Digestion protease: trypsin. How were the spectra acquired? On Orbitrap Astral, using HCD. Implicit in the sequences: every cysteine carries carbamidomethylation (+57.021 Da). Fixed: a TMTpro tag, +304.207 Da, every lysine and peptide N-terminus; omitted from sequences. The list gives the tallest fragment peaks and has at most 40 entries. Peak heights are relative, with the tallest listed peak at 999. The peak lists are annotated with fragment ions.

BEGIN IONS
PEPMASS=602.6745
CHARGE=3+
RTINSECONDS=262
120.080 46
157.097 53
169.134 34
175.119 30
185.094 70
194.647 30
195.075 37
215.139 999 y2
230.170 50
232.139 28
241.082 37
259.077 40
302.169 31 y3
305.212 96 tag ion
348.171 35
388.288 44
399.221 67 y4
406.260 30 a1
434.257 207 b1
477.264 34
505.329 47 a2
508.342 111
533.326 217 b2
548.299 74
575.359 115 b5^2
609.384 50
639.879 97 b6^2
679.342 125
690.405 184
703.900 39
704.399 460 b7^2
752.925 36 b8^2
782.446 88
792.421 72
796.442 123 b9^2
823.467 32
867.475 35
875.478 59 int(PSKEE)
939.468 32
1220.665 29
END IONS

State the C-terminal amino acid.
It is valine (V).

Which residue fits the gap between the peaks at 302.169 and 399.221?
Gap of 97.052 observed, consistent with residue mass 97.053 for proline (P).

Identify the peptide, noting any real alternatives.
EVPSKEEPSPV
Confidence: 0.99
Other candidates: none

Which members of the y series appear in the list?
y2, y3 and y4.

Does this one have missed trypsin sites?
Count: 1. Location: after K5.

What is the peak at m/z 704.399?
m/z 704.399 is due to b7^2, that is, the first 7 residues (EVPSKEE), charge 2+.